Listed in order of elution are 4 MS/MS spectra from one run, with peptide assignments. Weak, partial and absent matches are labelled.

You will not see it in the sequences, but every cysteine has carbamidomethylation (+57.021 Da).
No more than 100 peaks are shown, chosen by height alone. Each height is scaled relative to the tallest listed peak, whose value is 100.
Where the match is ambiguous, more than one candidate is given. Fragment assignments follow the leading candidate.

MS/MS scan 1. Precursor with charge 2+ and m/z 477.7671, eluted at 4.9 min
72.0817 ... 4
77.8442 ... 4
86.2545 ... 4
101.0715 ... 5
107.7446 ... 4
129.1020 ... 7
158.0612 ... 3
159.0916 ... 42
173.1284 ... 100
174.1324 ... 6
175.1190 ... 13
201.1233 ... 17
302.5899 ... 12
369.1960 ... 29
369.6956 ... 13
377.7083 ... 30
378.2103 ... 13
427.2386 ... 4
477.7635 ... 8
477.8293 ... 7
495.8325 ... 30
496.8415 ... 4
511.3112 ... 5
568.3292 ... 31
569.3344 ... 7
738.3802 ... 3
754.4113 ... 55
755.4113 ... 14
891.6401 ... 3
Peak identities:
y_1	175.12
y_4	511.31
y_5	568.33
y_6	754.41
y_6++	377.71
y_7++	427.24
b_2	201.12
b_3-H2O	369.20
a_2	173.13
prec++	477.76
imm. V	72.08
imm. W	159.09
a_2 isotope	174.13
y_6++ isotope	378.21
y_5 isotope	569.33
y_6 isotope	755.41
Hits:
1. TVWGAHKR (confidence 99%)
Chemical formula: C43H67N15O10 | Monoisotopic mass: 953.5195 Da | Share of listed intensity explained: 79%

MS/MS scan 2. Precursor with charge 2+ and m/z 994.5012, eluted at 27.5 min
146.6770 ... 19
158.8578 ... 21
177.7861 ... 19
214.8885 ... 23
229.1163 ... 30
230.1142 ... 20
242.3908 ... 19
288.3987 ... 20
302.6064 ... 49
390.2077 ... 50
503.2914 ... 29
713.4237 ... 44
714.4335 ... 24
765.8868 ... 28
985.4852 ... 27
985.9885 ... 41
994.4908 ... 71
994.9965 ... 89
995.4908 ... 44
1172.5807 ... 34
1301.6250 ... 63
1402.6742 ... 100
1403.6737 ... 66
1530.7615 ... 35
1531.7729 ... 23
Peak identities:
y_4	390.21
y_5	503.29
y_7	713.42
y_11	1172.58
y_12	1301.63
y_13	1402.67
y_14	1530.76
y_14++	765.89
b_2	229.12
prec-H2O++	985.49
prec-NH3++	985.99
prec++	994.49
internal TQ	230.11
y_7 isotope	714.43
prec++ isotope	995.00
prec++ 2nd isotope	995.49
y_13 isotope	1403.67
y_14 isotope	1531.77
Hits:
1. EVTQKTEEDNTPILGGTR (confidence 90%)
Chemical formula: C82H138N24O33 | Monoisotopic mass: 1986.9858 Da | Share of listed intensity explained: 83%

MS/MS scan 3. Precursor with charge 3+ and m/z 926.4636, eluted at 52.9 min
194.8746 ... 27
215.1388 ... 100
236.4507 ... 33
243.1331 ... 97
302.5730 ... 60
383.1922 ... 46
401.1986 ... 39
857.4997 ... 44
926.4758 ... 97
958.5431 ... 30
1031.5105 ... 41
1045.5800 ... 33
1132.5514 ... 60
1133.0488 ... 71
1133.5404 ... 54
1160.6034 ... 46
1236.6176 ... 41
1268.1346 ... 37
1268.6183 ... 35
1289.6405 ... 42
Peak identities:
y_7	857.50
y_8	958.54
y_9	1045.58
y_10	1160.60
y_11	1289.64
y_18++	1031.51
y_20++	1132.55
y_23++	1268.13
b_2	243.13
b_4	401.20
b_4-H2O	383.19
a_2	215.14
y_20++ isotope	1133.05
Hits:
1. IESALSDAM(ox)AQLEIEDSTPEDLKKK (confidence 90%)
Chemical formula: C117H197N29O46S | Monoisotopic mass: 2776.3688 Da | Share of listed intensity explained: 66%

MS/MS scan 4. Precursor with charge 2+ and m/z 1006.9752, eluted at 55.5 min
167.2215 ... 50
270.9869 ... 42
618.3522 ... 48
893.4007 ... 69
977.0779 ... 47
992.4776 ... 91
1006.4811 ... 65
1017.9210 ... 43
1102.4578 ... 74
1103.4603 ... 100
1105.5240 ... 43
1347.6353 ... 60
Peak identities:
y_6	618.35
y_8	893.40
y_9	992.48
y_13	1347.64
Hits:
1. AISYACGNAIVCDDLATAK (confidence 60%)

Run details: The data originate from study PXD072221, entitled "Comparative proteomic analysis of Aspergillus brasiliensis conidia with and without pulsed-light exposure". The sample originates from Aspergillus brasiliensis CBS 101740. Sample conditions: strain: CBS 101740; material: conidia; treatment: untreated control; dose: 0 J/cm2. The peptides come from proteins digested with trypsin. Analysis was carried out on Q Exactive HF.